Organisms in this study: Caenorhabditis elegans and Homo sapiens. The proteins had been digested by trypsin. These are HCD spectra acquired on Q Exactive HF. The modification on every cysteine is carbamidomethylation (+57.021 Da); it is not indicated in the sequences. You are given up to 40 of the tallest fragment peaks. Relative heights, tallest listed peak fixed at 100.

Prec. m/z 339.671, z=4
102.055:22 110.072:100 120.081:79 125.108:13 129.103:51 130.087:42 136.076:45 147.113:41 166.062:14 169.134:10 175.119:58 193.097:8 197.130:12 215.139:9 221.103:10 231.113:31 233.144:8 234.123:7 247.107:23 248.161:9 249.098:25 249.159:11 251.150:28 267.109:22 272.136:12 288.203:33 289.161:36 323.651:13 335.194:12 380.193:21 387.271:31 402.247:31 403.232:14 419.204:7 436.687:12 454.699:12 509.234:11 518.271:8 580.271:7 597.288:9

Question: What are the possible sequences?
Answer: IHEIEHFDSTK, probability 0.99

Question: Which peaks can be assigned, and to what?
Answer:
  102.055 immonium E
  110.072 immonium H
  120.081 immonium F
  129.103 y1-H2O
  130.087 y1-NH3
  147.113 y1
  248.161 y2
  251.150 b2
  335.194 y3
  380.193 b3
  509.234 internal HEIE
  597.288 y5

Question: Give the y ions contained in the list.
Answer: y1, y2, y3 and y5.

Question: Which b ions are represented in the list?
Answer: b2 and b3.

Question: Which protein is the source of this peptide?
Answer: Thymosin beta (tth-1, O17389, Caenorhabditis elegans), residues 51 to 61.

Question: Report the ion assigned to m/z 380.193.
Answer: That's b3 at m/z 380.193, in other words the first 3 residues (IHE), charge 1+.